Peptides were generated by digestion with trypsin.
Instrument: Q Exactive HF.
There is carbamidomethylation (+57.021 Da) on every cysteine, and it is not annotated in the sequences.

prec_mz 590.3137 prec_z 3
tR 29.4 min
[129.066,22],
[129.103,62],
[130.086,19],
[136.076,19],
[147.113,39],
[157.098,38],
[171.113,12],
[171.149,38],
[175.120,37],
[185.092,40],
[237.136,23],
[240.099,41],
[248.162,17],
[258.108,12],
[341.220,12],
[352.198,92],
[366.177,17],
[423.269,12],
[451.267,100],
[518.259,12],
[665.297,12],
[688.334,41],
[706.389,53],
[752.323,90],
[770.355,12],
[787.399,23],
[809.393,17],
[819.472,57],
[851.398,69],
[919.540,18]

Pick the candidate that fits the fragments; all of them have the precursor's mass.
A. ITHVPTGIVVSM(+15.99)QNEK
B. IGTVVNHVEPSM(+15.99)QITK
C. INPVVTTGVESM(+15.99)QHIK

Chosen: A (ITHVPTGIVVSM(+15.99)QNEK). Count of matched b and y ions: 9 for A, 3 for B and 1 for C.

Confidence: confident
Assigned peaks: 451.27 [b4], 352.20 [b3], 752.32 [y6], 851.40 [y7], 129.10 [y1-H2O], 819.47 [b8], 706.39 [b7], 147.11 [y1], 787.40 [y7-CH4SO], 237.14 [HV internal], 130.09 [y1-NH3], 171.11 [GI internal], 423.27 [a4], 665.30 [y5], 518.26 [y4]